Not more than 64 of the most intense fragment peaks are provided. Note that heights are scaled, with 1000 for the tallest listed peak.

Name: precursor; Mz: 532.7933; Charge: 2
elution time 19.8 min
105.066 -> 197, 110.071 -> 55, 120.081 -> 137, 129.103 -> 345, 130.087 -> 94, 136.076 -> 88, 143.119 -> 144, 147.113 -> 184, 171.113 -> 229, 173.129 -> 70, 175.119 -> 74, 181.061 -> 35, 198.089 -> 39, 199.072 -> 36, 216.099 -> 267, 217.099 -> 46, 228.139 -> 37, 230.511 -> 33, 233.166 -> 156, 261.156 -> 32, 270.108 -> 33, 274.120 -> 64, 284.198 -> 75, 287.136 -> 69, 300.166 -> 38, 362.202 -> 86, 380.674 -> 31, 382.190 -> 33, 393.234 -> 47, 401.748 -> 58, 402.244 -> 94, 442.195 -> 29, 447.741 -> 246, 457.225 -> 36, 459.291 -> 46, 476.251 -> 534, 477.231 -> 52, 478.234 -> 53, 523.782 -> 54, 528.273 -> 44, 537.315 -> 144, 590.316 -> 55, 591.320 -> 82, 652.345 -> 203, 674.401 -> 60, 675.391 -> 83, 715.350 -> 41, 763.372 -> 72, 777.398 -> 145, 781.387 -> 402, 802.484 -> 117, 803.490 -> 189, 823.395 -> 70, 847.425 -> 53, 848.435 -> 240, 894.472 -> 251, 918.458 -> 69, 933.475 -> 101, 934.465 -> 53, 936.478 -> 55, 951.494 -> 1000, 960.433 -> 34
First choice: IGLEDRFSK (99%)
PTMs: none
Molecular formula: C47H77N13O15
Calculated monoisotopic mass: 1063.5662 Da
Mass error: +5.5 ppm
Matched intensity: 57%
Protein: Transketolase (C3Y92_20410, A0A4P6HQP4)
Protein positions: 270-278
Peak assignments: 147.113: y1 | 537.315: y4 | 652.345: y5 | 781.387: y6 | 894.472: y7 | 447.741: y7(2+) | 951.494: y8 | 476.251: y8(2+) | 171.113: b2 | 284.198: b3 | 528.273: b5 | 129.103: y1-H2O | 130.087: y1-NH3 | 763.372: y6-H2O | 382.190: y6-H2O(2+) | 933.475: y8-H2O | 934.465: y8-NH3 | 143.119: a2 | 120.081: immonium F

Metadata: Conditions of this sample: material: cells; genotype: wild type; treatment: electron donor: methanol; dose: 20 mM; medium: sulfate basal medium with cobalt and vitamin B12; time: mid-exponential phase. The sample was digested using trypsin. MS instrument: Orbitrap Exploris 480 | fragmentation: HCD.